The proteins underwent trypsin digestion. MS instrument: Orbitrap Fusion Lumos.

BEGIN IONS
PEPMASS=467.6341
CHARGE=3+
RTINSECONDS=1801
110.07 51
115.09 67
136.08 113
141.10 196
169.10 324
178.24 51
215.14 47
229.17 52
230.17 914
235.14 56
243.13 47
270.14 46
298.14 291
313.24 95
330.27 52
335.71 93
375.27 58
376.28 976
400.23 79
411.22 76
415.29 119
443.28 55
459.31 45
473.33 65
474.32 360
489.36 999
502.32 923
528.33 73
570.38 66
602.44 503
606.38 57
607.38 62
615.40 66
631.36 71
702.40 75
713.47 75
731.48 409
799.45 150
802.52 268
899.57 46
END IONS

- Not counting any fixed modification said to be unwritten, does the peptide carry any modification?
  Affirmative: a TMT 6/10/11-plex tag on K3 and a TMT 6/10/11-plex tag on K9.

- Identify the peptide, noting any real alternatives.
  SGK(+229.16)PAELLK(+229.16) (confident)

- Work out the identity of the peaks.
  internal-PA-CO	141.10
internal-PA	169.10
internal-EL-CO	215.14
cleaved tag	230.17
internal-EL	243.13
internal-PAE	298.14
b5 2+	335.71
y1	376.28
b6 2+	400.23
internal-PAEL	411.22
internal-GK(+229.16)	415.29
a3	474.32
y2	489.36
b3	502.32
y3	602.44
y4-H2O	713.47
y4	731.48
b6	799.45
y5	802.52
y6	899.57

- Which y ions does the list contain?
  y1, y2, y3, y4, y5 and y6.